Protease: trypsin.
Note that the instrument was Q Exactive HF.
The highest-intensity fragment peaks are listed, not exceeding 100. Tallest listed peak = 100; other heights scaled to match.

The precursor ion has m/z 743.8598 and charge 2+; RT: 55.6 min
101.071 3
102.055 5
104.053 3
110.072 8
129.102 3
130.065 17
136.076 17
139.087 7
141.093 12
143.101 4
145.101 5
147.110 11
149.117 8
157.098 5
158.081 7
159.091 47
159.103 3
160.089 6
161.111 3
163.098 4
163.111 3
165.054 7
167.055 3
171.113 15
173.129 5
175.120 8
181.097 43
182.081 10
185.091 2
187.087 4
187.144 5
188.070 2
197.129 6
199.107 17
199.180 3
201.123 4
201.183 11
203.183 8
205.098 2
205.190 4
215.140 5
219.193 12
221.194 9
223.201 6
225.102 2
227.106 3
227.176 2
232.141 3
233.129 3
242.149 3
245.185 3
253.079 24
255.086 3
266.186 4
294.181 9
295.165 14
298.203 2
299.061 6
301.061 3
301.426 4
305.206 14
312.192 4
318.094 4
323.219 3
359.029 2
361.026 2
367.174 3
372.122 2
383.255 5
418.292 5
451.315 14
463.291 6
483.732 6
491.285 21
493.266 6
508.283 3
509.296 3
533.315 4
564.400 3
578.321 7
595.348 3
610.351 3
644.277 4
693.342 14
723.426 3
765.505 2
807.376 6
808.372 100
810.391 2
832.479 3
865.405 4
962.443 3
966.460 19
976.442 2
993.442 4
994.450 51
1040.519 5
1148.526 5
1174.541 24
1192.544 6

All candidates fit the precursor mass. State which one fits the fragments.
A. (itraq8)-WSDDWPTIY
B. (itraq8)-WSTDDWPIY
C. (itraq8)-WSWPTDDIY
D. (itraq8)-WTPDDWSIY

Best fit: A

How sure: very high, 99%
Peak identities: 136.076: imm Y | 159.091: imm W | 182.081: y1 | 294.181: int PTI-H2O | 295.165: y2 | 312.192: int PTI | 318.094: int SDD | 463.291: a1 | 491.285: b1 | 493.266: y4 | 578.321: b2 | 693.342: b3 | 808.372: b4 | 966.460: a5 | 976.442: b5-H2O | 994.450: b5 | 1174.541: b7-H2O | 1192.544: b7